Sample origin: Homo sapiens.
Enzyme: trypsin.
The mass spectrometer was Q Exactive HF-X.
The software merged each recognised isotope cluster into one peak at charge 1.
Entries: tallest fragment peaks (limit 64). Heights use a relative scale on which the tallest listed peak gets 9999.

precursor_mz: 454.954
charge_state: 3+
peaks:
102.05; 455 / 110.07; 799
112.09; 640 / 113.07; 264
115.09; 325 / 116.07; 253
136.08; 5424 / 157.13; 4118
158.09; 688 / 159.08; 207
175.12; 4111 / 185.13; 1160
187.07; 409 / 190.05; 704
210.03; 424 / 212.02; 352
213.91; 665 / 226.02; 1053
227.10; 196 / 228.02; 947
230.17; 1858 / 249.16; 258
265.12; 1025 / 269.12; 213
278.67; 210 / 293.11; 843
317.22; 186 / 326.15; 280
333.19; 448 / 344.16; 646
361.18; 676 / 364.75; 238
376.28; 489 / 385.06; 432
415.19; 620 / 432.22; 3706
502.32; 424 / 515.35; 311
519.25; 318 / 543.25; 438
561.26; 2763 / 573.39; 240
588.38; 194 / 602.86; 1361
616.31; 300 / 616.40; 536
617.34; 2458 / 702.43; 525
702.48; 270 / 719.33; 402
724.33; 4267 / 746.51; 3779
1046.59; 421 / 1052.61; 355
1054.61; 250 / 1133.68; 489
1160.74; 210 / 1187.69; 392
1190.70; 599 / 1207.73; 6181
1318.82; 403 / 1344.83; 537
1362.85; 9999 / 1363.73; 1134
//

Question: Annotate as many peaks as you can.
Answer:
- 175.12: y1
- 317.22: y3(2+)
- 746.51: y4
- 502.32: b3
- 617.34: b4
- 158.09: y1-17
- 515.35: y2-17
- 616.40: y3-17
- 364.75: y4-18(2+)
- 1362.85: parent
- 112.09: imm R-17
- 230.17: tag ion

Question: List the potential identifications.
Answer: SGK[TMT6plex]DLTK[TMT6plex]R
Match confidence: high, 95%

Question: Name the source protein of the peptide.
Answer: Protein SET (SET, Q01105), residues 175 to 182.

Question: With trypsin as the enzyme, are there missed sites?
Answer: 2, namely after K3 and K7.

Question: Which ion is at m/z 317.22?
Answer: m/z 317.22 is labelled y3(2+), which refers to the last 3 residues (TKR), charge 2+.